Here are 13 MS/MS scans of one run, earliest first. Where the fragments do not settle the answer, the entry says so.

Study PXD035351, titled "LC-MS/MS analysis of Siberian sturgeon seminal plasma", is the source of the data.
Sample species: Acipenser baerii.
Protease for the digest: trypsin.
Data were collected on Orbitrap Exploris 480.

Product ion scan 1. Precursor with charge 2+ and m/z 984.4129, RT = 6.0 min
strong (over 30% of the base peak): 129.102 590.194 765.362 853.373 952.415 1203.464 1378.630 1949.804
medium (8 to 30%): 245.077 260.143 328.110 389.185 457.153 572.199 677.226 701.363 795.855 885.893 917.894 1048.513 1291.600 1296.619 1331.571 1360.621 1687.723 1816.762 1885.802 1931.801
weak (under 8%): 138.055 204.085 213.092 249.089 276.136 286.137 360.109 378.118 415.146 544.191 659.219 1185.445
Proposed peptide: MKETM(+15.99)KPSVENSPDDED (prob. 99%)
Chemical formula: C78H126N20O35S2 | Intensity explained: 75% | Backbone bonds with an ion: 9 of 16 | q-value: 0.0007 | Termini: one end was not made by the enzyme | Order not fixed by the main ion series: M1-K2, T4-K6, P7-V9, E10-N11, P13-D14
Ions assigned: y2-18 245.077, int. TM(+15.99) 249.089, b2 260.143, int. M(+15.99)K 276.136, y3 378.118, b3 389.185, int. SPDD 415.146, int. PDDE 457.153, y5 590.194, y6-18 659.219, y6 677.226, b6-64 701.363, b6 765.362, b14^2+ 795.855, b15^2+ 853.373, b16^2+ 917.894, precursor-64^2+ 952.415, b9 1048.513, y11-18 1185.445, y11 1203.464, b11 1291.600, b12-18 1360.621, b12 1378.630, b15-18 1687.723, b16-18 1816.762

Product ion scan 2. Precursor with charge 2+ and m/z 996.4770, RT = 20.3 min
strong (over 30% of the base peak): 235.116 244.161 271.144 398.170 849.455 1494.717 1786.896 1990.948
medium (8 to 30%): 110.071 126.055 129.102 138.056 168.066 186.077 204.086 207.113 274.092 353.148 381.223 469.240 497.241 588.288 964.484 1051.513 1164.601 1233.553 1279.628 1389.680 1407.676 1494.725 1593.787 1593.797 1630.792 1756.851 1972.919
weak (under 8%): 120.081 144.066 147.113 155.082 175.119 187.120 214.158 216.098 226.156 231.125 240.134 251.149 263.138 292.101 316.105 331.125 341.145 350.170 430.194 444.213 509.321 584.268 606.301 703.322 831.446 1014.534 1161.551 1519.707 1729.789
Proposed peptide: SFYVSQDLSDPNEKHPK at M+1 (prob. 99%)
Chemical formula: C88H131N23O30 | Intensity explained: 66% | Backbone bonds with an ion: 13 of 16 | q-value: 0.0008 | Order not fixed by the main ion series: S1-F2, P11-E13
Ions assigned: immonium H 110.071, immonium F 120.081, y1-18 129.102, y1 147.113, a2 207.113, int. SQ 216.098, y2-18 226.156, int. HP 235.116, y2 244.161, int. YV 263.138, int. SQD 331.125, int. PNE 341.145, int. YVS 350.170, y3 381.223, b3 398.170, int. VSQD 430.194, int. PNEK 469.240, b4 497.241, y4 509.321, b5 584.268, int. PNEKH 606.301, y7-18 831.446, y7 849.455, y8 964.484, y9 1051.513, y10 1164.601, y11 1279.628, y12-18 1389.680, y12 1407.676, y13 1494.717, y14 1593.787, b15-18 1729.789, y15 1756.851, precursor 1990.948

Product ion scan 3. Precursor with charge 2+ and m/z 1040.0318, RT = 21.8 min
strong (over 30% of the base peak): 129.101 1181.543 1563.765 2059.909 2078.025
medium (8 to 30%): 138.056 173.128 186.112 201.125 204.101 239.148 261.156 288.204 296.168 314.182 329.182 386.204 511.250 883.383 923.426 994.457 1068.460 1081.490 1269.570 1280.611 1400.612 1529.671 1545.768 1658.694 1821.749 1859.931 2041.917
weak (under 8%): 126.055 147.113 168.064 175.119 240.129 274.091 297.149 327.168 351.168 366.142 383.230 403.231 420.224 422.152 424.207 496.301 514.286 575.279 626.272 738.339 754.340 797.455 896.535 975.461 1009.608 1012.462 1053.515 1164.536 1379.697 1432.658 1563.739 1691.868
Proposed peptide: SLQGKPSVVLGQEQDSYGGK at M+2 (prob. 99%)
Chemical formula: C89H145N25O32 | Intensity explained: 44% | Backbone bonds with an ion: 14 of 19 | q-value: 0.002 | Order not fixed by the main ion series: S1-L2, P6-S7, G11-Q12, S16-Y17
Ions assigned: y1-18 129.101, y1 147.113, a2 173.128, b2 201.125, y3 261.156, int. QGK 314.182, b3 329.182, int. PSVV 383.230, b4 386.204, b10-18^2+ 496.301, y5 511.250, y6 626.272, y7 754.340, b8 797.455, y8 883.383, b9 896.535, b10 1009.608, y10 1068.460, y11-17 1164.536, y11 1181.543, y12 1280.611, y13 1379.697, y15-18 1545.768, y15 1563.765, y16 1691.868, y18-17 1859.931

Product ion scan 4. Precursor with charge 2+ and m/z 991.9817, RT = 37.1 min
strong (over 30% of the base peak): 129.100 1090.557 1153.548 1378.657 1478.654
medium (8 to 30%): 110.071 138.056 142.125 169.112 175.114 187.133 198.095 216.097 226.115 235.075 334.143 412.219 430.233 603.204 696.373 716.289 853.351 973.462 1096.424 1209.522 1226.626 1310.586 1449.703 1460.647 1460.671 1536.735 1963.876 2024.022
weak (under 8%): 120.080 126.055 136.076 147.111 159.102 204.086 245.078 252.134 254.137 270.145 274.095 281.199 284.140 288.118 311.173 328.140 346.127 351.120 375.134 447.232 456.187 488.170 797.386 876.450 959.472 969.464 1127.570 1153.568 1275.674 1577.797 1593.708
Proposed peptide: M(+15.99)SVLSAPQPSASDLSYASR (prob. 90%)
Chemical formula: C83H135N23O31S | Intensity explained: 29% | Backbone bonds with an ion: 8 of 18 | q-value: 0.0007 | Termini: one end was not made by the enzyme | Order not fixed by the main ion series: M1-S2, P7-Q8, P9-S10, A11-D13, L14-R19
Ions assigned: immonium Y 136.076, b2 235.075, b3-64 270.145, b3 334.143, b4 447.232, y6 696.373, y9 969.464, y11 1153.548, y13 1378.657, y14 1449.703, y15 1536.735

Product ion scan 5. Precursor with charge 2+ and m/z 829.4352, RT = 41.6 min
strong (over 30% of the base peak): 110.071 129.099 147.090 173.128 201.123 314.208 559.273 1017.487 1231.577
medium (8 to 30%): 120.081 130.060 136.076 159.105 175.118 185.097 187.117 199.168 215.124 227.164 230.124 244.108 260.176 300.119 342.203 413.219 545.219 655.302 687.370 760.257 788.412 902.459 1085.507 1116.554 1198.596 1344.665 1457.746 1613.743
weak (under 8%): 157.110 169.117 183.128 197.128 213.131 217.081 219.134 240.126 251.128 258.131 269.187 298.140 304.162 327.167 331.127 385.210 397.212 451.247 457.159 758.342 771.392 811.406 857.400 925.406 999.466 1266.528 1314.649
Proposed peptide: TVLLDVDNTKPSDLQ (prob. 99%)
Chemical formula: C71H120N18O27 | Intensity explained: 49% | Backbone bonds with an ion: 9 of 14 | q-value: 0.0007 | Termini: one end was not made by the enzyme | Order not fixed by the main ion series: T1-V2, P11-Q15
Ions assigned: a2 173.128, b2 201.123, int. PSD 300.119, b3 314.208, int. DNT 331.127, int. LLD 342.203, y5 559.273, y6 687.370, y7-17 771.392, y7 788.412, y8 902.459, y9-18 999.466, y9 1017.487, y10 1116.554, y11 1231.577, y12 1344.665, y13 1457.746

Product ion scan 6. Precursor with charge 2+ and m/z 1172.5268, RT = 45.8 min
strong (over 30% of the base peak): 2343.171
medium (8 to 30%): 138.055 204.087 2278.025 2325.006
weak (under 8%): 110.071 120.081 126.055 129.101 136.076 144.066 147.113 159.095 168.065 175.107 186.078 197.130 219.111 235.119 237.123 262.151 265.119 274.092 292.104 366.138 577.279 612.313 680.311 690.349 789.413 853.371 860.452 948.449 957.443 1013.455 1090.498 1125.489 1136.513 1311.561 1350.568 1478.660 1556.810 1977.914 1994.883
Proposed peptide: AFEPHLTEM(+15.99)QEFWTDDTTK at M+2 (prob. 70%) or something unlisted (prob. 30%)
Ions assigned: immonium H 110.071, immonium F 120.081, y1-18 129.101, y1 147.113, b2 219.111, y6 680.311, y8 1013.455, b11-18 1311.561, y16 1994.883

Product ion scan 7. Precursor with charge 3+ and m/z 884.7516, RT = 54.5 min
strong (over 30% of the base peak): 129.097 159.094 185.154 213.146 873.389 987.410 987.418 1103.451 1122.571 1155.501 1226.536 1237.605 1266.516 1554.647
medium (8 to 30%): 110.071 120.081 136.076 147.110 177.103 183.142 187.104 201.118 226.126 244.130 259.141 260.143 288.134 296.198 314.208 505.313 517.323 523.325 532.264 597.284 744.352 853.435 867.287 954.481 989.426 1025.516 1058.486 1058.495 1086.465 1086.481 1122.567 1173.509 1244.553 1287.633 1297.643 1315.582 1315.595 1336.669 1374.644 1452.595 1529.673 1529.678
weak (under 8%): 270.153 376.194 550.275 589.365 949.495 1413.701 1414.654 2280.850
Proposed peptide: HMRDEGFNVSAAVDPATGFVFGGNR at M+1 (prob. 90%)
Chemical formula: C115H171N35O36S | Intensity explained: 36% | Backbone bonds with an ion: 11 of 24 | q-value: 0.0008 | Order not fixed by the main ion series: H1-N8, G18-V20, F21-R25
Ions assigned: immonium H 110.071, immonium F 120.081, y5 550.275, y8 853.435, y9 954.481, b8 987.410, y10 1025.516, a9 1058.486, b9 1086.481, y11 1122.571, b10-18 1155.501, b10 1173.509, b11-18 1226.536, y12 1237.605, b11 1244.553, b12 1315.582, y13 1336.669, b13 1414.654, b14 1529.678

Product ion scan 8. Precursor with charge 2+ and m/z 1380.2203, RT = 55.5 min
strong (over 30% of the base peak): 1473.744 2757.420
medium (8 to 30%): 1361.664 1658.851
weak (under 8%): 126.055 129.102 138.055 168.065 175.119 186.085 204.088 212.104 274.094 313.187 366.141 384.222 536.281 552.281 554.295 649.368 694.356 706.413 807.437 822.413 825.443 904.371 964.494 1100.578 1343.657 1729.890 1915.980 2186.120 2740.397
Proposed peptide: ALQASTLSAWAGKPGNLQAAQAAFTER at M+1 (prob. 90%)
Chemical formula: C121H192N36O38 | Intensity explained: 33% | Backbone bonds with an ion: 11 of 26 | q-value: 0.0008 | Order not fixed by the main ion series: A1-Q3, S5-A9, G12-K13, P14-Q18, F24-E26
Ions assigned: y1 175.119, b3 313.187, b4 384.222, y4 552.281, b6-18 554.295, y6 694.356, y7 822.413, b9-18 825.443, y9 964.494, b11 1100.578, y14 1473.744, y16 1658.851, y17 1729.890, y18 1915.980

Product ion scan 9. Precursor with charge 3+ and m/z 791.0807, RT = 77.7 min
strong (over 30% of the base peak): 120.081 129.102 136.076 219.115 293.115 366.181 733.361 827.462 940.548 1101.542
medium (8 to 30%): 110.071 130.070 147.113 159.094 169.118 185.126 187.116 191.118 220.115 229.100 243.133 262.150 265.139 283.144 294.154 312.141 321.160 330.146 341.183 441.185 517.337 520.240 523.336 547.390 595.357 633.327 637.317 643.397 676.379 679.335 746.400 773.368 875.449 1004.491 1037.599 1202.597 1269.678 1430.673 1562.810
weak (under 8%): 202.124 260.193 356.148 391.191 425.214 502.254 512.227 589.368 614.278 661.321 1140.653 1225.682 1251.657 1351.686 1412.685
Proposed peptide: IIRDSLELPMTPEELLEESR at M+1 (prob. 99%)
Chemical formula: C102H172N26O36S | Intensity explained: 36% | Backbone bonds with an ion: 12 of 19 | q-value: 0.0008 | Order not fixed by the main ion series: I1-E7, S19-R20
Ions assigned: y2 262.150, int. PMT 330.146, int. PEE 356.148, y3 391.191, y4 520.240, y5 633.327, y6 746.400, b7 827.462, y7 875.449, b8 940.548, y8 1004.491, b9 1037.599, y9 1101.542, y10 1202.597, b11-18 1251.657, b11 1269.678, y12-18 1412.685, y12 1430.673

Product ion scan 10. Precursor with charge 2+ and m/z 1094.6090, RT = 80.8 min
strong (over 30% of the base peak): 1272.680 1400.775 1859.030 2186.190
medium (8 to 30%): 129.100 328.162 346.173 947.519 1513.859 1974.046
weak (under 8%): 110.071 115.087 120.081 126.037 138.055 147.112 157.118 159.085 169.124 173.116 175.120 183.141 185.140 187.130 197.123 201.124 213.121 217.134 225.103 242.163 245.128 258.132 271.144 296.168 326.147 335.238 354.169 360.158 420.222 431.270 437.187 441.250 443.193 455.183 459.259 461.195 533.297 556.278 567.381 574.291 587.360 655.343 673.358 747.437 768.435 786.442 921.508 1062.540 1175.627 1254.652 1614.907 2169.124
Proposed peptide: VIDPFTIKPLDAETIISSAR at M+2 (prob. 99%)
Chemical formula: C99H164N24O31 | Intensity explained: 60% | Backbone bonds with an ion: 13 of 19 | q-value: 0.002 | Order not fixed by the main ion series: V1-I2, P4-F5, A12-E13, T14-I15, S17-A19
Ions assigned: immonium F 120.081, y1 175.120, int. IS 201.124, int. PF-28 217.134, int. PF 245.128, int. DPF 360.158, y4 420.222, int. PFTI 459.259, y5 533.297, b6-18 655.343, b6 673.358, y7 747.437, b7-18 768.435, b7 786.442, y17-17^2+ 921.508, y9 947.519, y10 1062.540, y11 1175.627, y12-18 1254.652, y12 1272.680, y13 1400.775, y14 1513.859, y15 1614.907, y17 1859.030, y18 1974.046

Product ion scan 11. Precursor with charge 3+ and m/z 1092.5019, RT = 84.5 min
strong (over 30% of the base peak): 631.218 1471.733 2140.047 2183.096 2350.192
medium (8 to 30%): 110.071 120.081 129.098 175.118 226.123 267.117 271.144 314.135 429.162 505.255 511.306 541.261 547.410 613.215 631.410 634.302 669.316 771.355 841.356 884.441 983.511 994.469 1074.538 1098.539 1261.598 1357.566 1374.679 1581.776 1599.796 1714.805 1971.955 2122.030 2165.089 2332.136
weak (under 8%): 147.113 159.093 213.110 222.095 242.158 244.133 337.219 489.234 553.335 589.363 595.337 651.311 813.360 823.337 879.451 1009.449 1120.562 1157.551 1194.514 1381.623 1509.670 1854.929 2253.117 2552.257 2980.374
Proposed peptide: MYPTDDSDPLPAGTVDQPLYDVIHEAMQR at M+1 (prob. 99%)
Chemical formula: C142H216N36O49S2 | Intensity explained: 59% | Backbone bonds with an ion: 18 of 28 | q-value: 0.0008 | Order not fixed by the main ion series: M1-Y2, P3-D6, S7-D8, P11-A12, G13-V15, A26-Q28
Ions assigned: immonium H 110.071, y1 175.118, a2 267.117, int. PTD 314.135, int. PTDD 429.162, int. PLYD 489.234, y4 505.255, y9-17^2+ 541.261, int. PTDDSD 631.218, y5 634.302, y6 771.355, y7 884.441, y8 983.511, y9 1098.539, y10 1261.598, y11 1374.679, y12 1471.733, y13-18 1581.776, y13 1599.796, y14 1714.805, y17 1971.955, y19-18 2122.030, y19 2140.047, y20 2253.117, y21-18 2332.136, y21 2350.192, y23 2552.257, y27 2980.374

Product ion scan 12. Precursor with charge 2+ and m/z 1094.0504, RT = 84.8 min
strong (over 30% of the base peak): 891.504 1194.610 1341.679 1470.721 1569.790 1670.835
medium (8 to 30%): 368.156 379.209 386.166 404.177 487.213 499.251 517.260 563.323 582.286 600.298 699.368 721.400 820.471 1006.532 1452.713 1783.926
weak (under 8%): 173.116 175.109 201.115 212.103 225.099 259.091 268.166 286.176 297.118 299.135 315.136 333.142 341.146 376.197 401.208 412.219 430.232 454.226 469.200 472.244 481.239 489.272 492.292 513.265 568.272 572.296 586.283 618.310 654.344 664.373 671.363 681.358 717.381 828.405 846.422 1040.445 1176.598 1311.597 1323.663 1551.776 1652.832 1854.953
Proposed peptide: SSGTALTVEFTSDAVGTALGFR (prob. 99%)
Chemical formula: C95H151N25O34 | Intensity explained: 80% | Backbone bonds with an ion: 14 of 21 | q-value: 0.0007 | Termini: one end was not made by the enzyme | Order not fixed by the main ion series: S1-T4, T11-S12, T17-A18, G20-R22
Ions assigned: int. TAL-18 268.166, int. TAL 286.176, b4 333.142, y3 379.209, b5-18 386.166, b5 404.177, y4 492.292, b6-18 499.251, b6 517.260, b7-18 600.298, b7 618.310, y6 664.373, b8-18 699.368, b8 717.381, y7 721.400, y8 820.471, b9-18 828.405, b9 846.422, y9 891.504, y10 1006.532, y12-18 1176.598, y12 1194.610, y13-18 1323.663, y13 1341.679, y14-18 1452.713, y14 1470.721, y15-18 1551.776, y15 1569.790, y16-18 1652.832, y16 1670.835, y17 1783.926, y18 1854.953

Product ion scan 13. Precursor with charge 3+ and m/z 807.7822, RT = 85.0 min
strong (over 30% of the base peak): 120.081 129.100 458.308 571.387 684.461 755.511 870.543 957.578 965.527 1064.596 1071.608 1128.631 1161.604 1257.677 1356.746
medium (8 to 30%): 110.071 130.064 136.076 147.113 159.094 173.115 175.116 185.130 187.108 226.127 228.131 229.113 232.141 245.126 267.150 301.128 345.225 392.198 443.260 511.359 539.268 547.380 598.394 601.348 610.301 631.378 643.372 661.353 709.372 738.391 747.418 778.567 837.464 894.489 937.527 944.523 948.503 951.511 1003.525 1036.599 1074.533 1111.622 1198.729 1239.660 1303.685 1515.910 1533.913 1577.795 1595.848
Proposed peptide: INKPFFFAVVEGNSDALLLLGR at M+1 (prob. 99%)
Chemical formula: C114H178N28O30 | Intensity explained: 62% | Backbone bonds with an ion: 16 of 21 | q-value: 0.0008 | Order not fixed by the main ion series: I1-N2, K3-F6, A16-L17
Ions assigned: immonium F 120.081, y3^2+ 173.115, y1 175.116, int. AL 185.130, b2 228.131, y2 232.141, y3 345.225, int. PFF 392.198, y4 458.308, int. PFFF 539.268, y5 571.387, int. PFFFA 610.301, int. PFFFAV 709.372, b6 747.418, y7 755.511, y16^2+ 837.464, y8 870.543, b7 894.489, a8 937.527, b8-17 948.503, y9 957.578, b8 965.527, a9 1036.599, b9 1064.596, y10 1071.608, y11-17 1111.622, y11 1128.631, y12-18 1239.660, y12 1257.677, y13 1356.746